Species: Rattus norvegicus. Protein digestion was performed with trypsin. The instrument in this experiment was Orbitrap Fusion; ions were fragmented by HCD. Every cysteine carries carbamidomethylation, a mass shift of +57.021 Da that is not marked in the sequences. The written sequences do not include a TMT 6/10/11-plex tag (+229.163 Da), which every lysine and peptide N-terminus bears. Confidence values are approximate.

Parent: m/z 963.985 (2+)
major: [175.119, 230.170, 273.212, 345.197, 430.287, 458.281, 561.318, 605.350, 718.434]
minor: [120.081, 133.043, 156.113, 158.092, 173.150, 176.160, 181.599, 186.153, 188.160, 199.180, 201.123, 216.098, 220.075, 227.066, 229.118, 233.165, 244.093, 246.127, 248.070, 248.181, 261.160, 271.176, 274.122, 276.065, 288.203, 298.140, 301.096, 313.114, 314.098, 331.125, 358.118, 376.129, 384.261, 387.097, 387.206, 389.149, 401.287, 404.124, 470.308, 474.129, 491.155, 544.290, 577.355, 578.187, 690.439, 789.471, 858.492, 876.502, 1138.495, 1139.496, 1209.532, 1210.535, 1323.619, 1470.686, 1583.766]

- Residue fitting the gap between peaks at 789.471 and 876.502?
  Here the gap is 87.031, a match for serine (S) with its residue mass of 87.032.

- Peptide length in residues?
  14 residues.

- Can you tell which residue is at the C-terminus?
  Arginine (R)

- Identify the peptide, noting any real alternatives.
  DLFLASCSQDCLIR
Confidence in the match: 99%

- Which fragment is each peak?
  F immonium (120.081), C(cam) immonium (133.043), y1-NH3 (158.092), y1 (175.119), int. SQ (216.098), int. SC-CO (220.075), tag ion (230.170), int. LF-CO (233.165), int. QD (244.093), int. CL-CO (246.127), int. SC (248.070), int. LF (261.160), y2-NH3 (271.176), int. CL (274.122), int. DC (276.065), y2 (288.203), int. SQD-H2O (313.114), int. SQD (331.125), b1 (345.197), int. CSQ-H2O (358.118), int. CSQ (376.129), y3-NH3 (384.261), int. CLI (387.206), int. DCL (389.149), y3 (401.287), int. QDC (404.124), a2 (430.287), b2 (458.281), int. CSQD (491.155), y4-NH3 (544.290), y4 (561.318), a3 (577.355), b3 (605.350), a4 (690.439), b4 (718.434), b5 (789.471), b6-H2O (858.492), b6 (876.502), y9 (1138.495), y9 13C (1139.496), y10 (1209.532), y10 13C (1210.535)

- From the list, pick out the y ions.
  y1, y2, y3, y4, y9 and y10.

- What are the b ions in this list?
  b1, b2, b3, b4, b5 and b6.